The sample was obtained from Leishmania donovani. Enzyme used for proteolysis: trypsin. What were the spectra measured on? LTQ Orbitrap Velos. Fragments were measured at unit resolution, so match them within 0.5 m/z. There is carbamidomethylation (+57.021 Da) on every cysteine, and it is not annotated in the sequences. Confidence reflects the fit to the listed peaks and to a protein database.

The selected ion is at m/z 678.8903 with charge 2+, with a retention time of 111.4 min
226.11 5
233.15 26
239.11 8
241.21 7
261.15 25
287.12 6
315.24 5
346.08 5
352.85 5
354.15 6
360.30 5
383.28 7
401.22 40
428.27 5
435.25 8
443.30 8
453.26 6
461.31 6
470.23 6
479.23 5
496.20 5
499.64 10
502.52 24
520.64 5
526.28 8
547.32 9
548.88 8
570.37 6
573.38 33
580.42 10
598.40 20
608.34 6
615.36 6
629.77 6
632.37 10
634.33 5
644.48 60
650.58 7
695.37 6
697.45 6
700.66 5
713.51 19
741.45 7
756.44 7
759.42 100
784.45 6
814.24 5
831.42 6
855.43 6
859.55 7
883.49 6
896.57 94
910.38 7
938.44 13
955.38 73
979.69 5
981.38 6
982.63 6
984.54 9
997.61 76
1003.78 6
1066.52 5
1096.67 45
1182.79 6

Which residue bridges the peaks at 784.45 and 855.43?
The match is alanine (A): gap 70.98, residue mass 71.04.

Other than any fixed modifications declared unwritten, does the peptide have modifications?
No, none.

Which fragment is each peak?
401.22 = y3, 502.52 = y4, 573.38 = y5, 644.48 = y6, 759.42 = y7, 896.57 = y8, 997.61 = y9, 499.64 = y9²⁺, 1096.67 = y10, 548.88 = y10²⁺, 261.15 = b2, 360.30 = b3, 461.31 = b4, 598.40 = b5, 713.51 = b6, 784.45 = b7, 855.43 = b8, 1182.79 = b11, 383.28 = y3-H2O, 741.45 = y7-H2O, 979.69 = y9-H2O, 443.30 = b4-H2O, 580.42 = b5-H2O, 695.37 = b6-H2O, 938.44 = b9-H2O, 233.15 = a2, 570.37 = a5, 756.44 = a7

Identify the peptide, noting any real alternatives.
LFVTHDAATILR (secure, 99%)

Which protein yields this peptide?
CCT-theta (CGC21_38830, A0A3Q8II90), residues 57 to 68 (other genes whose proteins hold it: 1).